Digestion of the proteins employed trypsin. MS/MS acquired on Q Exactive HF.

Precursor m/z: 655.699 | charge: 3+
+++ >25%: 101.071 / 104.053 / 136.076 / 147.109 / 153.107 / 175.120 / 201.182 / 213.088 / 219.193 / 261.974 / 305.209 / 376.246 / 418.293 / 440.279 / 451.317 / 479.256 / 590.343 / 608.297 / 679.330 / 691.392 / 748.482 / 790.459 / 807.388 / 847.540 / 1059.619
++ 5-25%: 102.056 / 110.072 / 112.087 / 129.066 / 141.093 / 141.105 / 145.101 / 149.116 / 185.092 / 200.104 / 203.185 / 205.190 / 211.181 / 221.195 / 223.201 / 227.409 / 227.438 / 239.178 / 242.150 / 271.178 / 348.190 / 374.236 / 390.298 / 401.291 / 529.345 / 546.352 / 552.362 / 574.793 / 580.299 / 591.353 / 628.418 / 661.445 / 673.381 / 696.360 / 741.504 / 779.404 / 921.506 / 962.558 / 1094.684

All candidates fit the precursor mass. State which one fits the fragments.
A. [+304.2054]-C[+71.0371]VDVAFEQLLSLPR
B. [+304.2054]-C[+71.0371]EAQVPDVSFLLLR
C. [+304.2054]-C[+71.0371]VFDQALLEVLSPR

Answer: B ([+304.2054]-C[+71.0371]EAQVPDVSFLLLR). The matched b and y ions number 2 for A, 11 for B and 2 for C.

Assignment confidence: 0.90
Fragment ions: 101.071 [immonium Q], 1059.619 [y9+], 807.388 [b4+], 608.297 [b2+], 175.120 [y1+], 847.540 [y7+], 679.330 [b3+], 748.482 [y6+], 479.256 [b1+], 102.056 [immonium E], 962.558 [y8+], 661.445 [y5+], 779.404 [a4+], 112.087 [immonium R-NH3], 348.190 [internal SFL], 401.291 [y3+], 271.178 [y2-NH3+], 580.299 [a2+]